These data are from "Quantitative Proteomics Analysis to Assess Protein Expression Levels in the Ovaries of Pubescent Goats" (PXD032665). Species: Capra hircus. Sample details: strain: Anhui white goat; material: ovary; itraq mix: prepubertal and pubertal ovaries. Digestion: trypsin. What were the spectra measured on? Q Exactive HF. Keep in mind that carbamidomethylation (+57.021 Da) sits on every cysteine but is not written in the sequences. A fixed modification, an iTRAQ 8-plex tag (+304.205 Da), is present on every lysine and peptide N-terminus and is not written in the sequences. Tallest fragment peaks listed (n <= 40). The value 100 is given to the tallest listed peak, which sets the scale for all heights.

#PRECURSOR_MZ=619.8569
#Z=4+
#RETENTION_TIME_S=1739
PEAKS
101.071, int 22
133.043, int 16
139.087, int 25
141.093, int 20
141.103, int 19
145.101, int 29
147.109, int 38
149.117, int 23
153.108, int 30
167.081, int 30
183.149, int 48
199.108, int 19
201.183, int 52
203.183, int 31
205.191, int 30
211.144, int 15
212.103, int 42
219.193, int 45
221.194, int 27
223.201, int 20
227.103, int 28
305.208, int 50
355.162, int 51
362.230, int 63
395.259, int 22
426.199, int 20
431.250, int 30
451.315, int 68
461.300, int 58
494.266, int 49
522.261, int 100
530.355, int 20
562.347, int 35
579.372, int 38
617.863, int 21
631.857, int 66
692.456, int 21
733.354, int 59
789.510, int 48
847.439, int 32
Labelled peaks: 451.315 y1, 579.372 y2, 692.456 y3, 789.510 y4, 395.259 y4++, 362.230 b1, 522.261 b2, 733.354 b4, 631.857 b6++, 562.347 y2-NH3, 494.266 a2, 355.162 int. PEQ, 101.071 imm Q, 133.043 imm C(cam), 305.208 cleaved tag
Suggested sequence: GCPNPKPEQAPLQK
How sure: near certain, 99%
Formula: C88[13C]21H182N29[15N]3O30S; Theoretical neutral mass: 2475.4036 Da; Mass error: -2.1 ppm; Intensity explained: 49%; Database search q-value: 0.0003; Observed mass: 2475.398 Da; Order taken from the database: P3-N4, P5-K6, P7-A10